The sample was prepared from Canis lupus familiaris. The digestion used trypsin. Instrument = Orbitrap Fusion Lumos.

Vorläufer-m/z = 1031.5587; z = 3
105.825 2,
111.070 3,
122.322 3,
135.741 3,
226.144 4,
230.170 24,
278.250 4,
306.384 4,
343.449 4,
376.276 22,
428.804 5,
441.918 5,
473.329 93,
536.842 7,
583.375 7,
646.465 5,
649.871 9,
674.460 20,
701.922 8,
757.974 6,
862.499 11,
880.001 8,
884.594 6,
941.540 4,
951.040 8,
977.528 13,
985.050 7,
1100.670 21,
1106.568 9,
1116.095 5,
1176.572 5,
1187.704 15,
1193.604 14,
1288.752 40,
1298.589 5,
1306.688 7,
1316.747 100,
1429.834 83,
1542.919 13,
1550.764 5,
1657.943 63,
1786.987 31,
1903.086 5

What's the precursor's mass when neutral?
Result 3091.654 Da; calc: (m/z − 1.00728) × 3.

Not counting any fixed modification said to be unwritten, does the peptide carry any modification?
Yes, the peptide bears a TMT 6/10/11-plex tag on the N-terminus, a TMT 6/10/11-plex tag on K2 and a TMT 6/10/11-plex tag on K21.

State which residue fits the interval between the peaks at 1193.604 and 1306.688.
The gap equals 113.084 and corresponds to leucine or isoleucine (L/I), which has a residue mass of 113.084.

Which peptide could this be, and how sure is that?
(tmt)-SK(tmt)PLSESELIDELSEDFNQPK(tmt) - confident, 99%

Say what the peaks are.
intact tag	230.170
y1+	376.276
y2+	473.329
y3-H2O+	583.375
a2+	646.465
b8-H2O++	649.871
b2+	674.460
y5+	862.499
b4+	884.594
b13-H2O++	941.540
y6+	977.528
b14-H2O++	985.050
b6+	1100.670
y7+	1106.568
b16++	1116.095
y8-NH3+	1176.572
b7+	1187.704
y8+	1193.604
a8+	1288.752
y9+	1306.688
b8+	1316.747
b9+	1429.834
b10+	1542.919
y11+	1550.764
b11+	1657.943
b12+	1786.987